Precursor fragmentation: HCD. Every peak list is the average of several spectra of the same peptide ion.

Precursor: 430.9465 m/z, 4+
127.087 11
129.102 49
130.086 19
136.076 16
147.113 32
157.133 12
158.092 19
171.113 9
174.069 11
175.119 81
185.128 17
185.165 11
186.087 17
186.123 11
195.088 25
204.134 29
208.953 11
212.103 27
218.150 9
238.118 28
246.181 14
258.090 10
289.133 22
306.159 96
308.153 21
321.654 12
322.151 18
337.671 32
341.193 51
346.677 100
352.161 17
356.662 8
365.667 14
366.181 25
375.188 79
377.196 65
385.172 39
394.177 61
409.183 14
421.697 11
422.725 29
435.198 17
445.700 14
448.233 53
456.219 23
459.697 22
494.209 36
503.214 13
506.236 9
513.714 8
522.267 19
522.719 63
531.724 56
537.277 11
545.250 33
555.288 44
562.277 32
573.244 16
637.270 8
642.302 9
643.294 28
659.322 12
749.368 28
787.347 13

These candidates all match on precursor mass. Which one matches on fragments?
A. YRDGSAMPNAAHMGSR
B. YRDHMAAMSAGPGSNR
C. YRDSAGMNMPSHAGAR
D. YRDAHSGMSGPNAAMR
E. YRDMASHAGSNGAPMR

Candidate D.

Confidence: 99%
Explained peaks: 175.119 (y1) | 306.159 (y2) | 377.196 (y3) | 448.233 (y4) | 562.277 (y5) | 435.198 (b3) | 506.236 (b4) | 643.294 (b5) | 322.151 (b5 2+) | 365.667 (b6 2+) | 787.347 (b7) | 394.177 (b7 2+) | 459.697 (b8 2+) | 503.214 (b9 2+) | 531.724 (b10 2+) | 637.270 (b12 2+) | 158.092 (y1-NH3) | 289.133 (y2-NH3) | 545.250 (y5-NH3) | 642.302 (y6-NH3) | 321.654 (y6-NH3 2+) | 356.662 (b6-H2O 2+) | 385.172 (b7-H2O 2+) | 494.209 (b9-H2O 2+) | 522.719 (b10-H2O 2+) | 186.087 (internal NA) | 212.103 (internal PN) | 136.076 (imm Y)